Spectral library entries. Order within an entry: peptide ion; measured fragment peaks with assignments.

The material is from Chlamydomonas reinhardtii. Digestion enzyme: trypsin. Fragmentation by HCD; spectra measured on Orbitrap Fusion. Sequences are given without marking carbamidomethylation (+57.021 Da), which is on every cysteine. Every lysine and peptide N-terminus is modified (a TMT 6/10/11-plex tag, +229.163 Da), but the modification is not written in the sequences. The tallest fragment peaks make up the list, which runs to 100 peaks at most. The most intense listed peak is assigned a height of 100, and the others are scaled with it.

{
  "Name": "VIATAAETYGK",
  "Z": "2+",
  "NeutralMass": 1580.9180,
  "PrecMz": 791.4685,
  "peak_mz": [173.15, 173.46, 173.48, 175.12, 177.10, 222.12, 230.17, 248.18, 273.21, 301.21, 301.24, 313.25, 329.24, 361.20, 376.28, 388.24, 432.23, 433.30, 442.33, 443.28, 463.31, 464.27, 473.33, 475.35, 481.32, 498.34, 513.36, 535.31, 562.38, 573.36, 573.85, 595.87, 596.37, 600.03, 648.39, 664.94, 672.87, 673.38, 697.41, 709.36, 719.40, 751.40, 751.91, 759.92, 760.45, 762.50, 768.45, 768.96, 769.46, 781.96, 782.46, 783.45, 797.47, 812.45, 820.45, 825.45, 851.48, 877.52, 881.76, 897.49, 911.52, 921.50, 925.41, 926.41, 934.56, 935.55, 954.57, 968.54, 982.56, 991.53, 1020.57, 1047.62, 1050.61, 1069.57, 1083.61, 1107.58, 1108.01, 1108.54, 1109.53, 1118.66, 1135.57, 1138.67, 1140.63, 1151.67, 1206.68, 1217.61, 1224.68, 1252.70, 1264.68, 1281.72, 1351.75, 1352.77, 1406.80, 1409.78, 1423.77, 1424.80, 1425.80, 1427.79, 1428.83, 1591.46],
  "abundance": [9, 15, 22, 24, 6, 5, 100, 10, 8, 11, 25, 6, 38, 5, 37, 6, 12, 9, 10, 31, 6, 14, 8, 8, 8, 8, 8, 24, 17, 6, 8, 7, 9, 5, 19, 7, 6, 7, 8, 8, 20, 21, 7, 7, 12, 12, 5, 15, 25, 17, 35, 7, 6, 11, 22, 5, 6, 8, 7, 10, 9, 10, 9, 10, 24, 9, 10, 9, 13, 6, 8, 16, 6, 9, 16, 14, 9, 6, 11, 9, 6, 42, 18, 12, 8, 11, 6, 45, 8, 13, 13, 14, 16, 7, 25, 57, 68, 43, 12, 6],
  "ann": ["", "", "", "", "", "", "tag ion", "", "", "", "a1", "", "b1", "", "y1", "", "", "y2", "b2", "", "", "", "", "", "", "", "b3", "", "", "", "", "", "y3", "", "", "", "", "", "y4", "", "", "", "", "", "", "", "", "", "", "", "p-H2O++", "", "", "", "", "", "", "", "", "y6", "", "", "", "", "", "", "", "y7", "", "", "", "", "", "y8", "", "", "", "", "", "", "", "", "y9", "", "b10", "", "", "", "", "", "", "", "", "", "", "", "", "", "", ""]
}
Certainty: near certain

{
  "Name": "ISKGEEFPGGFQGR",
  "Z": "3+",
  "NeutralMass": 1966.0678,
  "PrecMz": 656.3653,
  "peak_mz": [120.08, 133.06, 136.08, 149.84, 149.85, 173.46, 173.48, 175.12, 183.15, 211.14, 230.17, 248.18, 261.07, 315.26, 322.19, 343.26, 376.28, 424.14, 433.30, 444.29, 447.32, 453.24, 463.31, 473.32, 487.31, 505.32, 537.83, 543.34, 551.83, 564.36, 565.36, 577.36, 580.81, 602.35, 606.37, 611.37, 619.37, 621.32, 622.86, 623.86, 624.35, 624.86, 625.37, 631.67, 632.37, 633.86, 634.38, 635.36, 637.37, 647.38, 647.86, 650.02, 650.36, 664.39, 676.40, 677.45, 678.44, 702.40, 707.38, 714.43, 718.36, 730.40, 730.92, 747.42, 748.43, 765.42, 769.40, 790.46, 804.45, 812.92, 829.50, 854.45, 865.43, 868.48, 868.96, 869.47, 870.45, 875.48, 881.48, 887.59, 896.47, 897.49, 897.97, 905.48, 906.49, 907.20, 909.46, 923.48, 947.53, 953.50, 989.52, 994.48, 1065.55, 1081.59, 1082.61, 1153.60, 1154.60, 1155.59, 1156.63, 1157.63],
  "abundance": [5, 4, 13, 7, 11, 3, 4, 15, 5, 7, 28, 6, 5, 4, 4, 7, 23, 4, 4, 3, 4, 8, 5, 6, 7, 4, 6, 5, 17, 13, 4, 3, 3, 3, 4, 11, 3, 5, 5, 6, 6, 8, 24, 3, 3, 4, 10, 5, 3, 8, 6, 3, 7, 3, 6, 13, 4, 6, 6, 4, 20, 4, 11, 3, 5, 4, 5, 3, 9, 24, 3, 6, 11, 5, 3, 12, 3, 3, 4, 9, 6, 9, 9, 39, 100, 4, 3, 4, 4, 5, 3, 11, 4, 3, 3, 8, 9, 8, 8, 8],
  "ann": ["F immonium", "", "", "", "", "", "", "y1", "", "", "tag ion", "", "", "a1", "", "b1", "", "", "", "", "", "", "", "", "b5++", "", "", "", "b6++", "", "", "", "", "", "", "", "", "y6", "", "", "", "", "b7++", "", "", "", "", "", "", "", "", "", "p-H2O+++", "", "", "", "", "b9++", "", "", "y7", "", "b10++", "", "", "", "y12++", "", "b11++", "y13++", "", "", "y8", "b12++", "", "", "", "", "", "", "", "", "", "", "", "", "", "", "", "", "", "y9", "", "", "", "", "", "", "", ""]
}
Certainty: near certain